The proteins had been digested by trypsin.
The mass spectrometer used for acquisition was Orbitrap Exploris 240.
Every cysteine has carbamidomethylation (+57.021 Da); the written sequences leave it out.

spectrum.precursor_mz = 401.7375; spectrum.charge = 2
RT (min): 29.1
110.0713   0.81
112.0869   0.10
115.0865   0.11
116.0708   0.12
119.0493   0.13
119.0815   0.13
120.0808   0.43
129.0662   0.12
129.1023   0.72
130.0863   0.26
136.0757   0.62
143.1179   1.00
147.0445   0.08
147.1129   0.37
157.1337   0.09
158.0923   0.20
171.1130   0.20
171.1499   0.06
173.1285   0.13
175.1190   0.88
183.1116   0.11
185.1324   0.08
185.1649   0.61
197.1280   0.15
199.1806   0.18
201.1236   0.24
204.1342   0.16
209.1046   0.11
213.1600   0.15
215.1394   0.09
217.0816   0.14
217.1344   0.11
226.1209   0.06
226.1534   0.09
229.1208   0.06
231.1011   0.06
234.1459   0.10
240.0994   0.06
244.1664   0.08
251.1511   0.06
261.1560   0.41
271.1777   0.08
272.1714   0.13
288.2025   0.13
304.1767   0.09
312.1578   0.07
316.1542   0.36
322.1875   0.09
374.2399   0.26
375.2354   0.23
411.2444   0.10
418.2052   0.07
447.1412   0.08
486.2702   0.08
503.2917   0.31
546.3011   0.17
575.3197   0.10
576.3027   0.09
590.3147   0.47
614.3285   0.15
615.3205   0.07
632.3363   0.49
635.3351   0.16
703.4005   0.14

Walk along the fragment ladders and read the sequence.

The precursor, m/z 401.7375 with charge state 2+, has neutral mass 801.460 Da.

The y ions, taken from the C-terminus, build up from water plus a proton (19.018):
y1 147.1129: +128.0951 = K
y2 204.1342: +57.0213 = G
y3 261.1560: +57.0218 = G
y4 374.2399: +113.0839 = L/I
y6 590.3147: +216.0748 = a gap that may be D + T, or E + S (this step gives no order)
y7 703.4005: +113.0858 = L/I
MH+ - last y ion: 99.07 = V

That gives VL[216.0748]LGGK; these steps do not settle the rest. L stands for leucine or isoleucine, which have the same mass.

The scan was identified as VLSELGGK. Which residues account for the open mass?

SE weighs 216.075, for the gap of 216.0748.
The whole peptide comes to 801.460 Da, against 801.460 measured.

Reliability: confident, 99%
Labelled peaks:
y1-H2O 129.1023
y1-NH3 130.0863
y1 147.1129
a2 185.1649
y2 204.1342
b2 213.1600
y3 261.1560
y4 374.2399
y6 590.3147
y7 703.4005